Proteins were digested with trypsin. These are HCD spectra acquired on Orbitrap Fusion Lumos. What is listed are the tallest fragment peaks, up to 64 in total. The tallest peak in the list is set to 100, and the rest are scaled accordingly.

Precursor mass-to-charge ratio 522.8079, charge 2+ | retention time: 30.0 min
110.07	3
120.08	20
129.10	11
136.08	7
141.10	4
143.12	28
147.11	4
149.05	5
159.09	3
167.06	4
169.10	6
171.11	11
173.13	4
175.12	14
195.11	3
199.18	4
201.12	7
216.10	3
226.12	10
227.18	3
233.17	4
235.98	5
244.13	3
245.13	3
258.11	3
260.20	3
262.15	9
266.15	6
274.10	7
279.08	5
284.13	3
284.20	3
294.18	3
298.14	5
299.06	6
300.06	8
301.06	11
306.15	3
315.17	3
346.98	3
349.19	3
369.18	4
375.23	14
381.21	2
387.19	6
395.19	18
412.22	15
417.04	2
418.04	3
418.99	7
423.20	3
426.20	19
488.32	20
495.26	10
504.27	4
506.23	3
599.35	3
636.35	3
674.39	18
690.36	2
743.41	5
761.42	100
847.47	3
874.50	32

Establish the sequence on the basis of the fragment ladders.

The precursor ion (m/z 522.8079, charge 2+) has a neutral mass of 1043.601 Da.

y ions: C-terminus first, starting mass water plus a proton (19.018):
y1 175.12: +156.10 = R
y2 262.15: +87.03 = S
y3 375.23: +113.08 = L/I
y4 488.32: +113.09 = L/I
y5 674.39: +186.07 = E(+57.02)
y6 761.42: +87.03 = S
y7 874.50: +113.08 = L/I
Delta mass, final y ion to intact peptide (MH+): 170.11 = a gap that could be A + V, or G + L/I

The b series goes from the N-terminus, and its starting value is a proton (1.007):
b2 171.11: +170.10 = a gap that could be A + V, or G + L/I
b3 284.20: +113.09 = L/I

From these steps alone: [gap 170.10]LSE(cam)LLSR. I and L are not distinguished.

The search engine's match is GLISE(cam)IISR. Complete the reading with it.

170.10: GL, 170.106 by calculation
Total: 1043.598 Da calculated, 1043.601 Da from the precursor.

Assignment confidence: 0.90
Matched peaks:
- y6, 761.42
- y7, 874.50
- a2, 143.12
- y4, 488.32
- y5, 674.39
- y1, 175.12
- y3, 375.23
- b2, 171.11
- y2, 262.15
- int(IS), 201.12
- int(SE(cam)), 274.10
- int(ISE(cam)), 387.19
- y6-H2O, 743.41
- int(LI-CO), 199.18
- int(IS-CO), 173.13
- int(ISE(cam)-H2O), 369.18
- int(LI), 227.18
- y2-NH3, 245.13
- b3, 284.20
- y6^2, 381.21